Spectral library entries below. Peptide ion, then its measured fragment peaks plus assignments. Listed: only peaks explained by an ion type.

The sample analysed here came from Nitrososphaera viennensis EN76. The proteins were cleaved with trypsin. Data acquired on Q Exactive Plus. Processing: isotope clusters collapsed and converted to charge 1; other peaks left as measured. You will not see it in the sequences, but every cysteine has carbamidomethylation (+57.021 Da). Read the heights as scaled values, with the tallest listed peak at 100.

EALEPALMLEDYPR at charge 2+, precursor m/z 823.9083
peak 1204.6031 I=100 y10
peak 201.0869 I=30 b2
peak 923.4291 I=18 y7
peak 314.1707 I=15 b3
peak 792.3875 I=14 y6
peak 435.2354 I=13 y3
peak 243.1339 I=13 internal LE
peak 1036.5123 I=12 y8
peak 296.1602 I=11 b3-H2O
peak 1333.6471 I=9 y11
peak 169.0970 I=9 internal PA
peak 679.3024 I=8 y5
peak 1107.5500 I=7 y9
peak 173.0921 I=6 a2
peak 282.1808 I=6 internal PAL
peak 272.1718 I=5 y2
peak 550.2618 I=5 y4
peak 183.0765 I=5 b2-H2O
peak 443.2132 I=5 b4
peak 141.1024 I=3 internal PA-CO
peak 413.2206 I=3 internal PALM
peak 185.1283 I=2 internal AL
peak 1446.7319 I=2 y12
peak 157.1334 I=2 internal AL-CO
peak 415.2197 I=2 a4
peak 425.2024 I=2 b4-H2O
peak 215.1391 I=2 internal LE-CO
peak 175.1190 I=2 y1
peak 1315.6450 I=2 y11-H2O
peak 340.1862 I=1 internal LEP
peak 255.1451 I=1 y2-NH3
P(correct): 0.99